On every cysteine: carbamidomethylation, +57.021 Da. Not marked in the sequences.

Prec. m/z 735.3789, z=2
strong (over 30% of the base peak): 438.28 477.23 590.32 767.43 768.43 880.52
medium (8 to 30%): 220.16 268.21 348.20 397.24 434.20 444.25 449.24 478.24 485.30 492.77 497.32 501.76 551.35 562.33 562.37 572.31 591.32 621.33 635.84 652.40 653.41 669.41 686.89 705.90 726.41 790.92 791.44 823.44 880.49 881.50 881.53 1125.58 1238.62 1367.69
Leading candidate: AFEELIN[+0.9840]TIYQK
Confidence: high, 95%
PTMs: deamidation on N7
Precursor error: -1.2 ppm
Bond coverage: 7 of 11
Neutral mass: 1468.743 Da
Fragment ions: 438.28 y3; 551.35 y4; 652.40 y5; 767.43 y6; 880.52 y7; 497.32 y8^2; 348.20 b3; 477.23 b4; 590.32 b5; 572.31 b5-H2O; 449.24 a4; 562.33 a5; 726.41 precursor-H2O^2; 478.24 b4+i; 591.32 b5+i; 768.43 y6+i; 881.50 y7+i

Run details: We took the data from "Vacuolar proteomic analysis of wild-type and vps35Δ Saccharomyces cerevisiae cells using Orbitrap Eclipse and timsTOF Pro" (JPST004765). Source organism: Saccharomyces cerevisiae. Label-free proteomics of vacuoles isolated from wild-type and vps35Δ (retromer-deficient) Saccharomyces cerevisiae BY4741 cells harvested at stationary phase. The aim is to identify retromer cargoes that accumulate on vacuoles when retromer fails and that promote vacuolar membrane curvature linked to lipid droplet degradation. Sample details: strain: BY4741; material: isolated vacuoles; genotype: vps35 deletion; time: stationary phase. Peptides were produced with trypsin as the protease. Expect fragment mass errors of up to 0.5 m/z.